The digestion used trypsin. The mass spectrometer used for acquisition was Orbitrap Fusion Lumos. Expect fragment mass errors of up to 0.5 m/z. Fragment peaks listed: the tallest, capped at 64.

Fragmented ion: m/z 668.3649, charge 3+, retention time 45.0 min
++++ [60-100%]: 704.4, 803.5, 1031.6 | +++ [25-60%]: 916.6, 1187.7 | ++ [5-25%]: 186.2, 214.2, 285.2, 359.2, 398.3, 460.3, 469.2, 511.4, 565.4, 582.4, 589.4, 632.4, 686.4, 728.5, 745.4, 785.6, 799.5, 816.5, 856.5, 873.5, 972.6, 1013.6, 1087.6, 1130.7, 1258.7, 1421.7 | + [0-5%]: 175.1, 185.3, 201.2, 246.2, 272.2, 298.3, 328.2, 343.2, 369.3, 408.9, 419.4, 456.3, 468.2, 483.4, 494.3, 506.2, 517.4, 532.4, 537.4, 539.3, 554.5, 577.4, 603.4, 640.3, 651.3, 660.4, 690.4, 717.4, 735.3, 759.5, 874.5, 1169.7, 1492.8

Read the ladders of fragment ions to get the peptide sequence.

Precursor (3+) at m/z 668.3649: neutral mass 2002.073 Da.

Starting from water plus a proton (19.018), the y series reads from the C-terminus:
y1 175.1: +156.1 = R
y2 246.2: +71.1 = A
y3 359.2: +113.0 = L/I
y4 460.3: +101.1 = T
y5 589.4: +129.1 = E
y6 704.4: +115.0 = D
y7 803.5: +99.1 = V
y8 916.6: +113.1 = L/I
y9 1031.6: +115.0 = D
y10 1130.7: +99.1 = V
y11 1187.7: +57.0 = G
y12 1258.7: +71.0 = A
y13 1421.7: +163.0 = Y
y14 1492.8: +71.1 = A
Beyond the last y ion, up to the whole peptide (MH+): 510.3 = an unassigned stretch

From a start of one proton (1.007), the b ions read from the N-terminal end:
b2 214.2: +213.2 = tentatively G + R, or N + V, order unknown
b3 285.2: +71.0 = A
b4 398.3: +113.1 = L/I
b5 511.4: +113.1 = L/I
b6 582.4: +71.0 = A
b7 745.4: +163.0 = Y
b8 816.5: +71.1 = A
b9 873.5: +57.0 = G
b10 972.6: +99.1 = V
b11 1087.6: +115.0 = D

Putting the steps together: <213.2>ALLAYAGVDLVDETLAR. This is not a full sequence. L is written for L/I.

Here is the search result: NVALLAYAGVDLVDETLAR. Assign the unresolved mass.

213.2 = NV (calculated 213.111)
The peptide's calculated mass is 2002.074 Da.

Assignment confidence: 99%
Assignments:
175.1 y1
246.2 y2
359.2 y3
460.3 y4
589.4 y5
704.4 y6
803.5 y7
916.6 y8
1031.6 y9
1130.7 y10
1187.7 y11
1258.7 y12
1421.7 y13
1492.8 y14
214.2 b2
285.2 b3
398.3 b4
511.4 b5
582.4 b6
745.4 b7
816.5 b8
873.5 b9
972.6 b10
1087.6 b11
686.4 y6-H2O
785.6 y7-H2O
1013.6 y9-H2O
1169.7 y11-H2O
494.3 b5-NH3
565.4 b6-NH3
728.5 b7-NH3
799.5 b8-NH3
856.5 b9-NH3
186.2 a2
483.4 a5
717.4 a7
874.5 b9 iso1